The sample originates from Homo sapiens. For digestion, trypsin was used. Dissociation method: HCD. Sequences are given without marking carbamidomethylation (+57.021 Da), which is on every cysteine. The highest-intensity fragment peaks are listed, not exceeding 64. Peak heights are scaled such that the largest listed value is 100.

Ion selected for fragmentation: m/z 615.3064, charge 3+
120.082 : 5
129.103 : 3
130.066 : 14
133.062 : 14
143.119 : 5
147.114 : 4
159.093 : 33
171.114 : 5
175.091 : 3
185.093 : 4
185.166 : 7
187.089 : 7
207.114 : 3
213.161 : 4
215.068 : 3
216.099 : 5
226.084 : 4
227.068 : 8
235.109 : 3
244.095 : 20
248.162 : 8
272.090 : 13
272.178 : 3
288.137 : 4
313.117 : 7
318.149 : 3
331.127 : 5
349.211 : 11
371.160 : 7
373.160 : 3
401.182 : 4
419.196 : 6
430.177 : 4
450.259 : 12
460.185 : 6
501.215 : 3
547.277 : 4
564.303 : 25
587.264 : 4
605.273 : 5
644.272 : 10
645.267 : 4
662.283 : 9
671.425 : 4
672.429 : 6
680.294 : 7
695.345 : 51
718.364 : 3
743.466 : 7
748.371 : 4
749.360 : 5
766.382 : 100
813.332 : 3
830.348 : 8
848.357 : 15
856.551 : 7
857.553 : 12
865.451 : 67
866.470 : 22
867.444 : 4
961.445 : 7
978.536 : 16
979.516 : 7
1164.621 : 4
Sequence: DQSFTTWLVAMNTTTK
Reliability: 99%
PTMs: none
Theoretical neutral mass: 1842.8822 Da
From protein: Protein FAM78B (FAM78B, Q5VT40)
Neutral mass: 1842.897 Da
Residues whose order the peaks leave open: D1-Q2, F4-T6
Explained peaks: 766.382 y7, 865.451 y8, 695.345 y6, 159.093 imm W, 564.303 y5, 244.095 b2, 978.536 y9, 848.357 b7-H2O, 450.259 y4, 349.211 y3, 662.283 b6-H2O, 227.068 b2-NH3, 248.162 y2, 313.117 b3-H2O, 185.166 int(LV-CO), 680.294 b6, 961.445 b8-H2O, 460.185 b4-H2O, 171.114 int(VA), 216.099 a2, 331.127 b3, 749.360 y7-NH3, 143.119 int(VA-CO), 120.082 imm F, 748.371 y7-H2O, 288.137 int(TW), 547.277 y5-NH3, 226.084 b2-H2O, 1164.621 y10, 213.161 int(LV), 147.114 y1, 207.114 int(SF-CO), 129.103 y1-H2O, 235.109 int(SF)